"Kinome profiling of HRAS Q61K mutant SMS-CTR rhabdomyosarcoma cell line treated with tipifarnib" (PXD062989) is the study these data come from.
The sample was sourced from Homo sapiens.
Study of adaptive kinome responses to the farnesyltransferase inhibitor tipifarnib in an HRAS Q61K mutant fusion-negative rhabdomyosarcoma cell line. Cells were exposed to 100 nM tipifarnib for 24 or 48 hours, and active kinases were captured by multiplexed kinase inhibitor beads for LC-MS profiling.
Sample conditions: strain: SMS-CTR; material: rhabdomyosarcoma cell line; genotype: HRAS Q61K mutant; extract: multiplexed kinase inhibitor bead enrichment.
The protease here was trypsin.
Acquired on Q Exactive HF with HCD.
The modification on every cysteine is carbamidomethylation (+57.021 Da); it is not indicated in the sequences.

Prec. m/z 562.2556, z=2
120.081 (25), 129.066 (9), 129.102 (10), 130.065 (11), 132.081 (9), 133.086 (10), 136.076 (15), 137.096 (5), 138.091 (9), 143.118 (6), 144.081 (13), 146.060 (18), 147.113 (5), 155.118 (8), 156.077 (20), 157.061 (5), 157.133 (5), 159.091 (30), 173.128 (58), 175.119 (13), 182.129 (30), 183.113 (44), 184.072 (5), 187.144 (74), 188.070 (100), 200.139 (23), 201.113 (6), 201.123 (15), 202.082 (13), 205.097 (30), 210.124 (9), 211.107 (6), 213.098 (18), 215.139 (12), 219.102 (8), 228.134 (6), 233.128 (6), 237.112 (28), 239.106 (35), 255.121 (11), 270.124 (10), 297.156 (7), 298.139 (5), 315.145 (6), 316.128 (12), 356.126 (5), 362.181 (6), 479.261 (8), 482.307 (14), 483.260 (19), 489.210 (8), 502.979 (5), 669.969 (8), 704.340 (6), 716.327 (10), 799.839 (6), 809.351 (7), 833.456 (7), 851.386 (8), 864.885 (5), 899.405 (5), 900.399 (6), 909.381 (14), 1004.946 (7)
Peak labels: 156.077 (y1 +H), 213.098 (y2 +G), 489.210 (y4 +FE), 909.381 (y8), 215.139 (b2 +TL), 187.144 (a2), 120.081 (imm F)
Peptide: TLGSFEFEGH 55%; or other 45%